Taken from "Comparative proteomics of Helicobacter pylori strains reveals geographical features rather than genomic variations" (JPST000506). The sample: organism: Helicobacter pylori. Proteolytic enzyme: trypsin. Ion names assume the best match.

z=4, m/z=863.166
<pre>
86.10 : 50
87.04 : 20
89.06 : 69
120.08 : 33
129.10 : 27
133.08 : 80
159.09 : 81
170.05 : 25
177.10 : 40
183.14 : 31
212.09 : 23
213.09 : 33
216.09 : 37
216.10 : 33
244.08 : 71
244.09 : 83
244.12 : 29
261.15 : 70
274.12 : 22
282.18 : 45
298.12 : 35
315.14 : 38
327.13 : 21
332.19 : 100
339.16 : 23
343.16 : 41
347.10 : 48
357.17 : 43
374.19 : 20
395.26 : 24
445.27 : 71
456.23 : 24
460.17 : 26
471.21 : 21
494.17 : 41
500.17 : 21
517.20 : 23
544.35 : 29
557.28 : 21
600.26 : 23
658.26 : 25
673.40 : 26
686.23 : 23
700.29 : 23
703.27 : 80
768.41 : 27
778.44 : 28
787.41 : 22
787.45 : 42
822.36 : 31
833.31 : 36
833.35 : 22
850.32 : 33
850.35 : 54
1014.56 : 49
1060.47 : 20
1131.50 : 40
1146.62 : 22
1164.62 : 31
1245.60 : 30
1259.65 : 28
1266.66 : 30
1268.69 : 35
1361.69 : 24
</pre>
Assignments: 261.15 -> y_2 +NK, 332.19 -> y_3 +A, 445.27 -> y_4 +I, 544.35 -> y_5 +V, 673.40 -> y_6 +E, 787.45 -> y_7 +N, 1014.56 -> y_9 +NL, 1259.65 -> y_11 +NM, 244.09 -> b_2 +[+57.0215]-GE, 357.17 -> b_3 +L, 517.20 -> b_4 +C[+57.0215], 703.27 -> b_6 +GE, 850.35 -> b_7 +F, 1060.47 -> b_9 +PL, 1131.50 -> b_10 +A, 244.12 -> y_2-NH3, 339.16 -> b_3-H2O, 216.10 -> a_2, 282.18 -> internal PLA, 343.16 -> internal NEV, 347.10 -> internal C[+57.0215]GE, 395.26 -> internal PLAI, 471.21 -> internal NLNE, 494.17 -> internal C[+57.0215]GEF, 86.10 -> immonium L/I, 120.08 -> immonium F
Assignment: [+57.0215]-GELC[+57.0215]GEFPLAIWQTGSGTQTNMNLNEVIANK (0.65); alternatively GE[+57.0215]LC[+57.0215]GEFPLAIWQTGSGTQTNMNLNEVIANK (0.05); alternatively anything else (0.30)
The peaks do not settle the modification site.